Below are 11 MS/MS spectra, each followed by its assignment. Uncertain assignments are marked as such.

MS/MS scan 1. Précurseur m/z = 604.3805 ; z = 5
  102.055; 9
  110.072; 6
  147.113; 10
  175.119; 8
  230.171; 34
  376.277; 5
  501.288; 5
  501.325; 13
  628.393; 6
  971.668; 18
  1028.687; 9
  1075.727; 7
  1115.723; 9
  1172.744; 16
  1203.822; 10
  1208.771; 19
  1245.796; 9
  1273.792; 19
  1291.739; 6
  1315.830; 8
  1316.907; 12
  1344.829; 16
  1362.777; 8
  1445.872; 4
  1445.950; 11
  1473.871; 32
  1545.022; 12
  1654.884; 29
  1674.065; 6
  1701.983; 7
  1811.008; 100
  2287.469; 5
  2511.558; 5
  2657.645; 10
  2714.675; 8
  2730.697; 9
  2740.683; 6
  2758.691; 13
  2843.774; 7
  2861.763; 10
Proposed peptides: no confident match

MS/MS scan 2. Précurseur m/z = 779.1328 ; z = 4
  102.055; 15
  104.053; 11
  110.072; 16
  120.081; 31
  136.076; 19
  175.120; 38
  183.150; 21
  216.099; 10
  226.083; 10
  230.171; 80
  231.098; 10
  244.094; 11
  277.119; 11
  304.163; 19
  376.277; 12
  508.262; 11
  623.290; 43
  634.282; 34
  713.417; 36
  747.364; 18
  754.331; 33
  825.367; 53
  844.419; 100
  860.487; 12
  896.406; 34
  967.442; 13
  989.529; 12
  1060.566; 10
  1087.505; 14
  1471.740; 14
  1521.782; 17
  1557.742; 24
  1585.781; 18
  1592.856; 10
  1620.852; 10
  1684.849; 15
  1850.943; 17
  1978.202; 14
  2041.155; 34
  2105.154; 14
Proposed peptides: no reliable match

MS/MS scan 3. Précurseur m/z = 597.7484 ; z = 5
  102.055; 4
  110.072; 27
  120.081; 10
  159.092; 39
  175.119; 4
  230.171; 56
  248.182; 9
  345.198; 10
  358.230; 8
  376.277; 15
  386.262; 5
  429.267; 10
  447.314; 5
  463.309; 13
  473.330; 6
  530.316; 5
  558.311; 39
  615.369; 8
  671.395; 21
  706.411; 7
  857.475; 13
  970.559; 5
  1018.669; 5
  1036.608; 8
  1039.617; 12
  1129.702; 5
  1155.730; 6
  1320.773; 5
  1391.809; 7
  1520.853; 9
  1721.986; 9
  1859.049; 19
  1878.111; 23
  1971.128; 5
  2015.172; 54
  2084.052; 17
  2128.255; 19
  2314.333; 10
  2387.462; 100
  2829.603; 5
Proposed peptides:
* (+229.16)-QAEIWLHK(+229.16)EAQK(+229.16)EGWSK(+229.16) | almost certain
Elemental formula: C126[13C]16H222N30[15N]4O35 | Calculated monoisotopic mass: 2983.7055 Da | Error: +0.0 ppm | Intensity explained: 64% | Protein's organism: Homo sapiens | Residues the ladder does not order: Q11-E13, G14-W15
Labelled peaks:
imm(E)	102.055
imm(H)	110.072
imm(W)	159.092
whole tag	230.171
y4-17(2+)	345.198
b1	358.230
y1	376.277
b2	429.267
y2	463.309
a3	530.316
b3	558.311
int. QK(+229.16)E	615.369
b4	671.395
y4	706.411
b5	857.475
b6	970.559
y7	1320.773
y8	1391.809
y9	1520.853
y10	1878.111
y11	2015.172
y12	2128.255
y13	2314.333

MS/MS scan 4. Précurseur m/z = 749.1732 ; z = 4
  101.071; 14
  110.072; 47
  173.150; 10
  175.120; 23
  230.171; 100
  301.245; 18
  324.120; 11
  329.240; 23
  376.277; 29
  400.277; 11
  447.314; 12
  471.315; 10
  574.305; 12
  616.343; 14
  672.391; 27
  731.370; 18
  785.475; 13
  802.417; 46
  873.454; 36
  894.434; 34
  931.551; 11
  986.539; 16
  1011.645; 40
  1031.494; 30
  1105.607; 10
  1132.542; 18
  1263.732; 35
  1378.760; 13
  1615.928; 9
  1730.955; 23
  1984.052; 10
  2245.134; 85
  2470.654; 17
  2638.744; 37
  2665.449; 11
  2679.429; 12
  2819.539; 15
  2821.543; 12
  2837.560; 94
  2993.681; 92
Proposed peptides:
* (+229.16)-VAASNIVQMK(+229.16)DDHDK(+229.16)MFK(+229.16) | almost certain
Elemental formula: C121[13C]16H225N29[15N]4O36S2 | Calculated monoisotopic mass: 2992.6650 Da | Error: -0.4 ppm | Intensity explained: 47% | Protein's organism: Homo sapiens | Residues the ladder does not order: S4-N5, V7-D11, H13-D14, K15-F17
Labelled peaks:
imm(Q)	101.071
imm(H)	110.072
whole tag	230.171
a1	301.245
b1	329.240
y1	376.277
b2	400.277
b3	471.315
b5	672.391
b6	785.475
y4	1011.645
y6	1263.732
y7	1378.760
b11	1615.928
b12	1730.955
y17	2665.449
precursor	2993.681

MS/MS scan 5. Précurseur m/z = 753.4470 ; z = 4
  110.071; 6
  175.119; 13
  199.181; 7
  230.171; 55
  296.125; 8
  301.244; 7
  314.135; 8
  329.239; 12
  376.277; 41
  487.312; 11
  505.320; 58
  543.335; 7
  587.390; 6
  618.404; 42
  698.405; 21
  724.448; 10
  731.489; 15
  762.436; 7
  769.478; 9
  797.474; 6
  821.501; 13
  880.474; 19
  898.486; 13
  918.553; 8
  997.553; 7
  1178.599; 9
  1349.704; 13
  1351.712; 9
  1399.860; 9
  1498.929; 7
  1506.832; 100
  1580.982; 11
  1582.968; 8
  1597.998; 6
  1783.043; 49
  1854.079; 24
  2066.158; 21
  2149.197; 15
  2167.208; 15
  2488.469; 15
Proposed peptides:
* (+42.01)-GTPQK(+229.16)DVIIK(+229.16)SDAPDTLLLEK(+229.16) | almost certain
Elemental formula: C127[13C]12H235N28[15N]3O41 | Calculated monoisotopic mass: 3009.7570 Da | Error: +0.6 ppm | Intensity explained: 63% | Protein's organism: Homo sapiens | Residues the ladder does not order: G1-D6, I8-K10, S11-D12, P14-D15
Labelled peaks:
whole tag	230.171
int. PDT-18	296.125
int. PDT	314.135
y1	376.277
y2-18	487.312
y2	505.320
y3	618.404
int. PQK(+229.16)D	698.405
y4	731.489
int. PQK(+229.16)DV	797.474
b6-18	880.474
b6	898.486
b7	997.553
b10	1580.982
b12	1783.043
b13	1854.079
b15	2066.158
b16-18	2149.197
b16	2167.208
b19-18	2488.469

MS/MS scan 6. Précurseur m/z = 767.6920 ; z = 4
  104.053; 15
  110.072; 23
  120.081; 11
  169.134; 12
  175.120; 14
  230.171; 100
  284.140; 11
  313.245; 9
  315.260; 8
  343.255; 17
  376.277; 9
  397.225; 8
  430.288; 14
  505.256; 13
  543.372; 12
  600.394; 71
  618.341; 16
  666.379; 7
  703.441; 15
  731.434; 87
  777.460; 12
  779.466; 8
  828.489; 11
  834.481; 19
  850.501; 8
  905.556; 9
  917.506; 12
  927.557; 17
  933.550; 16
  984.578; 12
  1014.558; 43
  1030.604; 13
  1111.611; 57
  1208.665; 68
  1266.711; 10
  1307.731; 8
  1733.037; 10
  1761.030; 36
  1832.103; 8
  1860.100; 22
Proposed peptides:
* (+229.16)-ISLGMPVGPNAHK(+229.16)VPPPWLIAMQR | almost certain
Elemental formula: C136[13C]8H233N35[15N]2O32S2 | Calculated monoisotopic mass: 3066.7393 Da | Error: -0.1 ppm | Intensity explained: 86% | Protein's organism: Homo sapiens | Residues the ladder does not order: P9-A11, H12-K13, W18-L19, A21-Q23
Labelled peaks:
imm(M)	104.053
imm(H)	110.072
y1	175.120
whole tag	230.171
int. PW	284.140
a1	315.260
b1	343.255
int. PWL	397.225
b2	430.288
y4	505.256
b3	543.372
b4	600.394
y5	618.341
a5	703.441
b5	731.434
int. PNAHK(+229.16)	777.460
b6	828.489
y7	917.506
b7	927.557
b8	984.578
y8	1014.558
y9	1111.611
y10	1208.665
b11	1266.711
y11	1307.731
a13	1733.037
b13	1761.030
a14	1832.103
b14	1860.100

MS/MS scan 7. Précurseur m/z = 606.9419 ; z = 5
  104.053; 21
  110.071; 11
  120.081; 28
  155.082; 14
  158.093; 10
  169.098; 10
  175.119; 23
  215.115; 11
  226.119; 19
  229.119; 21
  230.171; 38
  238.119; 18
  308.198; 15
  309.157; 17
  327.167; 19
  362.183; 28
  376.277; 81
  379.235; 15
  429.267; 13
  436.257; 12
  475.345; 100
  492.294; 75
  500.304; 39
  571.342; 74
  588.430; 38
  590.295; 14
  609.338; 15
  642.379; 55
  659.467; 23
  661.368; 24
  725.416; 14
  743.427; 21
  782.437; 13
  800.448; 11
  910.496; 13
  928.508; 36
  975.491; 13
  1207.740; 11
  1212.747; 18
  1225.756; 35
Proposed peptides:
* (+229.16)-GAAAAATGQPGTAPAGTPGAPPLAGMAIVK(+229.16) | highly likely
Elemental formula: C128[13C]8H226N34[15N]2O39S | Calculated monoisotopic mass: 3029.6738 Da | Error: -0.2 ppm | Intensity explained: 68% | Protein's organism: Homo sapiens | Residues the ladder does not order: G1-A3, P10-A20, P21-M26
Labelled peaks:
imm(M)	104.053
int. PG	155.082
int. AP	169.098
int. QP	226.119
whole tag	230.171
int. PPL	308.198
int. PGTA	327.167
y1	376.277
int. APPL	379.235
b3	429.267
int. PPLAG	436.257
y2	475.345
b4	500.304
b5	571.342
y3	588.430
b6	642.379
y4	659.467
b7-18	725.416
b7	743.427
b8-18	782.437
b8	800.448
b9-18	910.496
b9	928.508
y10	1225.756

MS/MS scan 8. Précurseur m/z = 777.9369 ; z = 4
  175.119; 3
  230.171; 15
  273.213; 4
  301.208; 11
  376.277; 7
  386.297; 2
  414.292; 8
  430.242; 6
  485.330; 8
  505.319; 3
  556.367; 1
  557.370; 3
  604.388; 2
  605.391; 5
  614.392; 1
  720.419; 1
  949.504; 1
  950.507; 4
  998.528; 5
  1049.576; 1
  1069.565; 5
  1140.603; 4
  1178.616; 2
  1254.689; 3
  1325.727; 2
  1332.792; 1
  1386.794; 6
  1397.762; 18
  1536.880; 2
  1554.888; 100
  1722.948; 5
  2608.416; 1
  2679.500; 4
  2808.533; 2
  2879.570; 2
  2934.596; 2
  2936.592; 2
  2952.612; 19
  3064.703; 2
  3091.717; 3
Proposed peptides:
* (+229.16)-ATVASSTQK(+229.16)FQDLGVK(+229.16)NSEPSAR | highly likely
Elemental formula: C126[13C]12H229N34[15N]3O43 | Calculated monoisotopic mass: 3107.7184 Da | Error: +0.0 ppm | Intensity explained: 21% | Protein's organism: Homo sapiens | Residues the ladder does not order: T2-V3, A4-K9, F10-D12, L13-E19, P20-A22
Labelled peaks:
y1	175.119
whole tag	230.171
a1	273.213
b1	301.208
y4	430.242
b9	1332.792
y11	1386.794
b12	1722.948
y20	2608.416
b19	2679.500
y22	2808.533

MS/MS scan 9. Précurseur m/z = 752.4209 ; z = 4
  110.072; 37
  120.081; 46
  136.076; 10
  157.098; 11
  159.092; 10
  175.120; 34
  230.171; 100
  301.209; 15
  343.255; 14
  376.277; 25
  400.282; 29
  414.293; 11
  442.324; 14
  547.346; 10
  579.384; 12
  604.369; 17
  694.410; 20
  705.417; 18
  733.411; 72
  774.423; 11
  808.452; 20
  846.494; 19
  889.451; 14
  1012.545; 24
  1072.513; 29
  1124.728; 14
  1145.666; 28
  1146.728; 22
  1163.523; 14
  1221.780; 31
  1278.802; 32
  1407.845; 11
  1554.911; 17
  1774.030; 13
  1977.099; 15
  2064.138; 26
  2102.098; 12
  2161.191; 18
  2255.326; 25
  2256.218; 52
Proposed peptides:
* (+229.16)-AVFGELPSGGGTVEK(+229.16)FQLQSDLLR | highly likely
Elemental formula: C130[13C]8H222N32[15N]2O40 | Calculated monoisotopic mass: 3005.6592 Da | Error: -1.6 ppm | Intensity explained: 44% | Protein's organism: Homo sapiens | Residues the ladder does not order: G9-L23
Labelled peaks:
imm(F)	120.081
y1	175.120
whole tag	230.171
b1	301.209
b2	400.282
b3	547.346
b4	604.369
a5	705.417
b5	733.411
b6	846.494
y16	1977.099
y17	2064.138
y18	2161.191

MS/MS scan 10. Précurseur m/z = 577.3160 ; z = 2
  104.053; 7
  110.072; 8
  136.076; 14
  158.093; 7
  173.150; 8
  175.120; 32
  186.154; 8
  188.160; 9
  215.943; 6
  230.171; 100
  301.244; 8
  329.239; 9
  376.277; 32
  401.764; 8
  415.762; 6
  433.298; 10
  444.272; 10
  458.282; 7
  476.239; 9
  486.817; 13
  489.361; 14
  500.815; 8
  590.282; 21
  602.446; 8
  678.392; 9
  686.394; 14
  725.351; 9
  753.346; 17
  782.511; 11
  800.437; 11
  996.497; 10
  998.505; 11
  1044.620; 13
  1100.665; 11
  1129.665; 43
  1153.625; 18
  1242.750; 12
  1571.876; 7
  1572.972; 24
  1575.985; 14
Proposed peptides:
* (+229.16)-MDNYLIR | about even
Labelled peaks:
imm(M)	104.053
imm(Y)	136.076
y1-17	158.093
y1	175.120
whole tag	230.171
b2	476.239
b3	590.282
y5	678.392
a4	725.351
b4	753.346
precursor	1153.625

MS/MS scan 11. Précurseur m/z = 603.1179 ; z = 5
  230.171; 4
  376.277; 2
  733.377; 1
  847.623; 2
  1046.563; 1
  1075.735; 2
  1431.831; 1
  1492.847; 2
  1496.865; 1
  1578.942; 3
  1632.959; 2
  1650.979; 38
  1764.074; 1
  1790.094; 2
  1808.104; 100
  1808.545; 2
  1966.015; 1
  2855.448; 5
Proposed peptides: no peptide assigned

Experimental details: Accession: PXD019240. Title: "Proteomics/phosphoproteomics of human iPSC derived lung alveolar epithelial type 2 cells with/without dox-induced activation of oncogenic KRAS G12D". The sample was prepared from Homo sapiens. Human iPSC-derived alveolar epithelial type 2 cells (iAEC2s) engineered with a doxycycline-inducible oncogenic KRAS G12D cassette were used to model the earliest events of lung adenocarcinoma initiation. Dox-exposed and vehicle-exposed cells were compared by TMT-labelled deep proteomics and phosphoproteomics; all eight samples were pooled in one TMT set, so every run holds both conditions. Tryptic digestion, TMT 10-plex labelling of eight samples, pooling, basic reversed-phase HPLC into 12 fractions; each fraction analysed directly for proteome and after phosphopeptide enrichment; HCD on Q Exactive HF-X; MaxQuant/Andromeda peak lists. Proteins were digested with trypsin. Recorded on Q Exactive HF-X. Fragment peaks have been charge-reduced to 1+ wherever their charge could be determined.